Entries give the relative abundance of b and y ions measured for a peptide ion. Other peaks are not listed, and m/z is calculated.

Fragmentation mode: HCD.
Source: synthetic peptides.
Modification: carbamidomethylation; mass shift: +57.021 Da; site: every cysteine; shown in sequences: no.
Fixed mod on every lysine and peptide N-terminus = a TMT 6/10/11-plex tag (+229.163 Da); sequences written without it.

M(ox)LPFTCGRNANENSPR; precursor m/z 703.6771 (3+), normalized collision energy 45
BEGIN PEAKS
[175.119] 100 y1
[272.172] 44 y2
[359.204] 14 y3
[377.206] 19 b1
[473.247] 33 y4
[490.290] 22 b2
[557.771] 6 y10 2+
[602.289] 8 y5
[637.786] 11 y11 2+
[716.332] 20 y6
[787.369] 29 y7
[810.371] 21 y14 2+
[866.913] 6 y15 2+
[901.412] 31 y8
END PEAKS

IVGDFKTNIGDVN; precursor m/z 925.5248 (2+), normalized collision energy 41
BEGIN PEAKS
[133.061] 6 y1
[232.129] 3 y2
[343.254] 100 b1
[442.323] 34 b2
[499.344] 10 b3
[559.852] 12 b6 2+
[610.376] 9 b7 2+
[614.371] 72 b4
[667.398] 42 b8 2+
[723.940] 5 b9 2+
[752.450] 5 b10 2+
[761.440] 12 b5
[809.964] 42 b11 2+
[859.498] 3 b12 2+
[1089.610] 1 y8
[1118.697] 1 b6
[1236.679] 2 y9
[1333.788] 1 b8
END PEAKS

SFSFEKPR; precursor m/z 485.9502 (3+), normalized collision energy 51
BEGIN PEAKS
[175.119] 93 y1
[272.172] 62 y2
[315.218] 4 y3 2+
[317.202] 100 b1
[453.274] 1 y5 2+
[464.271] 71 b2
[496.790] 2 y6 2+
[551.303] 76 b3
[629.430] 3 y3
[698.371] 14 b4
[758.472] 3 y4
[827.414] 10 b5
[905.541] 2 y5
[992.573] 4 y6
END PEAKS

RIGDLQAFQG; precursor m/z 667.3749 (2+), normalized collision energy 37
BEGIN PEAKS
[204.098] 13 y2
[351.166] 4 y3
[386.271] 6 b1
[392.748] 8 b5 2+
[456.777] 100 b6 2+
[492.295] 67 b7 2+
[556.377] 2 b3
[565.830] 31 b8 2+
[629.859] 19 b9 2+
[671.404] 41 b4
[784.488] 11 b5
[912.546] 25 b6
[983.584] 28 b7
[1130.652] 12 b8
END PEAKS

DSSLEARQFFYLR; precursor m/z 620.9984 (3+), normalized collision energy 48
BEGIN PEAKS
[175.119] 100 y1
[288.203] 10 y2
[345.197] 42 b1
[432.229] 26 b2
[451.266] 9 y3
[494.767] 14 b7 2+
[519.261] 60 b3
[550.804] 2 y8 2+
[558.796] 5 b8 2+
[598.335] 9 y4
[632.345] 25 b4
[745.403] 8 y5
[761.388] 30 b5
[832.425] 9 b6
[873.462] 9 y6
END PEAKS

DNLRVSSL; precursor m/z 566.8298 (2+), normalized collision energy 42
BEGIN PEAKS
[132.102] 22 y1
[219.134] 31 y2
[306.166] 5 y3
[345.197] 43 b1
[364.716] 59 b4 2+
[414.250] 4 b5 2+
[457.766] 14 b6 2+
[459.240] 100 b2
[501.283] 22 b7 2+
[561.336] 12 y5
[572.324] 57 b3
[674.420] 10 y6
[788.462] 51 y7
END PEAKS

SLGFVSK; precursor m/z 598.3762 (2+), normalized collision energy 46
BEGIN PEAKS
[317.202] 100 b1
[376.276] 39 y1
[430.286] 35 b2
[463.308] 55 y2
[487.308] 84 b3
[562.376] 25 y3
[634.376] 64 b4
[709.445] 7 y4
[733.445] 13 b5
[766.466] 14 y5
[820.477] 3 b6
[879.550] 8 y6
END PEAKS

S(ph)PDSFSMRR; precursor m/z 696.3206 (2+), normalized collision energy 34
BEGIN PEAKS
[175.119] 59 y1
[392.200] 4 y6 2+
[397.169] 19 b1
[498.240] 6 y8 2+
[609.248] 15 b3
[696.361] 100 y5
[783.393] 18 y6
[995.473] 7 y8
END PEAKS